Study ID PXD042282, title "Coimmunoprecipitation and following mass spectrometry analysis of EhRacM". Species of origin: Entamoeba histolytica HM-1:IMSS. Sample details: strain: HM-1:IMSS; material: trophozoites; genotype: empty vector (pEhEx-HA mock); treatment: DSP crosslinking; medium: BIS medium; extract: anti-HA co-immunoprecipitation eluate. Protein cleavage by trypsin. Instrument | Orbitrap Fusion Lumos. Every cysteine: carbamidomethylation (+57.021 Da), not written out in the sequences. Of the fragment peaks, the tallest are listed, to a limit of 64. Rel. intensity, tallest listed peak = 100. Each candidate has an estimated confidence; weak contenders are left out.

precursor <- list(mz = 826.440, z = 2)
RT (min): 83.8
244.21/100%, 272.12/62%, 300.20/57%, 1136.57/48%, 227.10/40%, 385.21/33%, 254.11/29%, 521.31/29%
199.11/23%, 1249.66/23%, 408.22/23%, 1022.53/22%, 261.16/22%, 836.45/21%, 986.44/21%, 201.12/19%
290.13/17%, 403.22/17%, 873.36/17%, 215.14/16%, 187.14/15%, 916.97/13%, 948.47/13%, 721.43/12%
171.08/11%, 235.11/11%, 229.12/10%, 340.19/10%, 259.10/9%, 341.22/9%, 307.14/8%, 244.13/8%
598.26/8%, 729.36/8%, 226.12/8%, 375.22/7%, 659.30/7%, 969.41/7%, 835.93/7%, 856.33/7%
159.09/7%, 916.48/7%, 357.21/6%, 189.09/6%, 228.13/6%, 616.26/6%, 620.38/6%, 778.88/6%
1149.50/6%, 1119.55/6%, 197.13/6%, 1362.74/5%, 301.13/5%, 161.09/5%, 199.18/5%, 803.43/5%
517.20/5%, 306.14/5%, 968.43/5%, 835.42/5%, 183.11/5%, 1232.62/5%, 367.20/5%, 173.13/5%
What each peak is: 261.16: y2 | 408.22: y3 | 521.31: y4 | 620.38: y5 | 721.43: y6 | 836.45: y7 | 1022.53: y8 | 1136.57: y9 | 1249.66: y10 | 1362.74: y11 | 189.09: b2 | 290.13: b3 | 403.22: b4 | 244.13: y2-NH3 | 1119.55: y9-NH3 | 1232.62: y10-NH3 | 171.08: b2-H2O | 272.12: b3-H2O | 385.21: b4-H2O | 161.09: a2 | 375.22: a4 | 173.13: int. TV-CO | 183.11: int. TV-H2O | 187.14: int. TL-CO | 197.13: int. TL-H2O | 201.12: int. TV | 215.14: int. TL | 228.13: int. IN | 301.13: int. NW | 341.22: int. LIN | 517.20: int. NWDT | 159.09: imm. W
Best match: STTLINWDTVLFNK - almost certain
Modified residues: none
Share of listed intensity explained: 51%
Bonds covered: 11 of 13
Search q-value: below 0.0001
From protein: Long-chain-fatty-acid--CoA ligase, putative (EHI_188590, C4M8C0)
Residues: 349-362
Taxon: Entamoeba histolytica